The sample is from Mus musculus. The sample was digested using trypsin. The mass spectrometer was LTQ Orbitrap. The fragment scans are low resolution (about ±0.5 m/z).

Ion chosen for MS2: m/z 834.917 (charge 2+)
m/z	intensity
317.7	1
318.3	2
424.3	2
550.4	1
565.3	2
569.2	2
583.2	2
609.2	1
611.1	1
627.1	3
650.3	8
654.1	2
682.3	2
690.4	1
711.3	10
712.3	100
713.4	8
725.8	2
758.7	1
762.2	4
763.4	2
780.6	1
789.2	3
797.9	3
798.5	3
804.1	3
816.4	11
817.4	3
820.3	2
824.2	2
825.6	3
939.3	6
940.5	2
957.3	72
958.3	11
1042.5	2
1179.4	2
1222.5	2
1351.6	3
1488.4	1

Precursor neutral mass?
1667.819 Da, i.e. (m/z − 1.00728) × 2.

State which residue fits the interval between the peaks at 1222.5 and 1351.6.
A gap of 129.1 fits glutamate (E), residue mass 129.0.

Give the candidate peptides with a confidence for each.
FAAVTHSQDPPAEHR[Label:13C(6)] (confident, 99%)

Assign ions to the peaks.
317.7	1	?
318.3	2	y2
424.3	2	?
550.4	1	?
565.3	2	?
569.2	2	?
583.2	2	?
609.2	1	?
611.1	1	?
627.1	3	b6
650.3	8	?
654.1	2	?
682.3	2	?
690.4	1	?
711.3	10	?
712.3	100	y6
713.4	8	y6 13C
725.8	2	y13^2+
758.7	1	?
762.2	4	?
763.4	2	?
780.6	1	?
789.2	3	?
797.9	3	?
798.5	3	?
804.1	3	?
816.4	11	?
817.4	3	?
820.3	2	?
824.2	2	b8-H2O
825.6	3	?
939.3	6	b9-H2O
940.5	2	?
957.3	72	b9
958.3	11	b9 13C
1042.5	2	y9
1179.4	2	y10
1222.5	2	b12
1351.6	3	b13
1488.4	1	?

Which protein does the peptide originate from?
Major facilitator superfamily domain-containing protein 10 (Mfsd10, Q9D2V8), residues 255 to 269.

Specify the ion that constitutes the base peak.
The m/z 712.3 peak is y6, meaning the last 6 residues (PPAEHR), charge 1+.

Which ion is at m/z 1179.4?
You are looking at y10 at m/z 1179.4, which corresponds to the last 10 residues (HSQDPPAEHR), charge 1+.